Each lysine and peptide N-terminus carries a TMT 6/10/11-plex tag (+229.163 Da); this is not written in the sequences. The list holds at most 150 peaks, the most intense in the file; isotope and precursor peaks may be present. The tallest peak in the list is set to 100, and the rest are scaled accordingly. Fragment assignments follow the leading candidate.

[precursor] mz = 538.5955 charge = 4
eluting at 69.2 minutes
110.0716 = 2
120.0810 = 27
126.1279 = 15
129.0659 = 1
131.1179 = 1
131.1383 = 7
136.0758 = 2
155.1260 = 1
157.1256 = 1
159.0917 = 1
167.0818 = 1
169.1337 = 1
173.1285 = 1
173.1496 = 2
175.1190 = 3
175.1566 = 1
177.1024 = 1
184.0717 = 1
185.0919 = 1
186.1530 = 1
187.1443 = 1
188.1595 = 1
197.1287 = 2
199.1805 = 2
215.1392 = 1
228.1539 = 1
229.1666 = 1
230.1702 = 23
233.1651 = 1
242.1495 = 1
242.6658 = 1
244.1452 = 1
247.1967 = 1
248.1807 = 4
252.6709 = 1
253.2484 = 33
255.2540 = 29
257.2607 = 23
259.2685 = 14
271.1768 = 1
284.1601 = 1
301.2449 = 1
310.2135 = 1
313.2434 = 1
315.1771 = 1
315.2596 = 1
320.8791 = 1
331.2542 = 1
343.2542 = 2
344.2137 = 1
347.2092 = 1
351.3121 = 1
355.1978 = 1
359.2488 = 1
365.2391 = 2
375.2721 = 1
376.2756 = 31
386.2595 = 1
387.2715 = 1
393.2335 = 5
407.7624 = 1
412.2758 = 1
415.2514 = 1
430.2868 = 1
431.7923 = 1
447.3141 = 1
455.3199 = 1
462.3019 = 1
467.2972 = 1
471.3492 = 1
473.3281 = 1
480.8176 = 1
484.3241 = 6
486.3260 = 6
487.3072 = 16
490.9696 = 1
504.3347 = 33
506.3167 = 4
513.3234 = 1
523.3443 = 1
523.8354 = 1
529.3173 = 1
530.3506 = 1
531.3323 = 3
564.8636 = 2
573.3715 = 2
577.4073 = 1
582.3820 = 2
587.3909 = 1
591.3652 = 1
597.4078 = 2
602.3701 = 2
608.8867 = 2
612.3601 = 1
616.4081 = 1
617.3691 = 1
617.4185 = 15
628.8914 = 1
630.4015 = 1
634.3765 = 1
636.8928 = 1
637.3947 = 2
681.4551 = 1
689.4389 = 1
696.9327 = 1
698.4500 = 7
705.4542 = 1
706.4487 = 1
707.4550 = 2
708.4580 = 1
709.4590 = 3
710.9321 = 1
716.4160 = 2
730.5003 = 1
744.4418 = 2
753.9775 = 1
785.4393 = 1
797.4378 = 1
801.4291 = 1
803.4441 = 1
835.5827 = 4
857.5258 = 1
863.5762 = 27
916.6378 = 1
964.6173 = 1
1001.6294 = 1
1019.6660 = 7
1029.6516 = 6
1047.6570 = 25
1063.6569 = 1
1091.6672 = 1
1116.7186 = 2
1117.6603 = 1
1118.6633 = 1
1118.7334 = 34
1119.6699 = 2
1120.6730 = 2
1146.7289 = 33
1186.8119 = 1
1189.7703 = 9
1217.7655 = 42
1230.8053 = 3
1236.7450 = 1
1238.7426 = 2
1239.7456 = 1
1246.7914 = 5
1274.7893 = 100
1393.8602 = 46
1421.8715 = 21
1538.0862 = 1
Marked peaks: 376.28 y(1) +K, 504.33 y(2) +Q, 252.67 y(2)++, 617.42 y(3) +L, 730.50 y(4) +L, 393.23 b(1) +Y, 506.32 b(2) +L, 863.58 b(3) +K, 480.82 b(4)++ +P, 1047.66 b(5) +S, 1146.73 b(6) +V, 1217.77 b(7) +A, 1274.79 b(8) +G, 359.25 y(1)-NH3, 486.33 y(2)-H2O, 487.31 y(2)-NH3, 1029.65 b(5)-H2O, 564.86 b(6)-H2O++, 628.89 b(8)-H2O++, 365.24 a(1), 835.58 a(3), 1019.67 a(5), 1118.73 a(6), 1189.77 a(7), 1246.79 a(8), 129.07 int(AG), 167.08 int(PS-H2O), 185.09 int(PS), 242.15 int(LQ), 284.16 int(PSV), 355.20 int(PSVA), 455.32 int(KP), 471.35 int(LK), 120.08 imm. F, 136.08 imm. Y, 230.17 cleaved tag, 126.13 tag reporter, 131.14 tag reporter
Sequence: YLKPSVAGFLLQK
Reliability: 99%
Monoisotopic mass: 2150.3436 Da
Mass error: +4.3 ppm
Explained intensity: 62%
Bond coverage: 12 of 12
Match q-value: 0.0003
Source protein: Phosphoglycerate kinase (KIW84_010283, A0A9D5B9J8)
Protein positions: 240-252
Measured neutral mass: 2150.353 Da
Residues whose order the peaks leave open: none

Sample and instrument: The sample material stems from Lathyrus oleraceus subsp. oleraceus. Sample details: material: seed protein isolate. The protease here was trypsin. The mass spectrometer was Q Exactive.